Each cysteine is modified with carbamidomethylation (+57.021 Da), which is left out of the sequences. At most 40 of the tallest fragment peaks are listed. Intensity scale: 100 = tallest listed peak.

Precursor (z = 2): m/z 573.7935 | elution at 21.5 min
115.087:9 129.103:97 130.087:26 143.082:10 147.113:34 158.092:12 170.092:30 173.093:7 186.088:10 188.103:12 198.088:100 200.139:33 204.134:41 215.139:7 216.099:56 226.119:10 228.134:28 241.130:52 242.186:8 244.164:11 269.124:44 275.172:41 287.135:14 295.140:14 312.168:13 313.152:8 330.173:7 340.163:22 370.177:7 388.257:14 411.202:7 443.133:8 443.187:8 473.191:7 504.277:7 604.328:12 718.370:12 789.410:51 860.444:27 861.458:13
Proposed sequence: GGTAAANTDLAGK
Estimated probability: 99%
Error: +4.2 ppm
Intensity explained: 71%
Backbone bonds with an ion: 9 of 12
Observed mass: 1145.572 Da
Annotation: 147.113: y1, 204.134: y2, 275.172: y3, 388.257: y4, 604.328: y6, 718.370: y7, 789.410: y8, 860.444: y9, 216.099: b3, 287.135: b4, 129.103: y1-H2O, 130.087: y1-NH3, 198.088: b3-H2O, 269.124: b4-H2O, 340.163: b5-H2O, 411.202: b6-H2O, 188.103: a3, 115.087: internal AA-CO, 143.082: internal AA, 158.092: internal AN-CO, 173.093: internal TA, 186.088: internal AN

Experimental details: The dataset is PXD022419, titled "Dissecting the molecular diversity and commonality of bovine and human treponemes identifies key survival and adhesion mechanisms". Recorded for this sample: material: cell pellet. Proteins were digested with trypsin. Measurements were performed with Q Exactive as the instrument.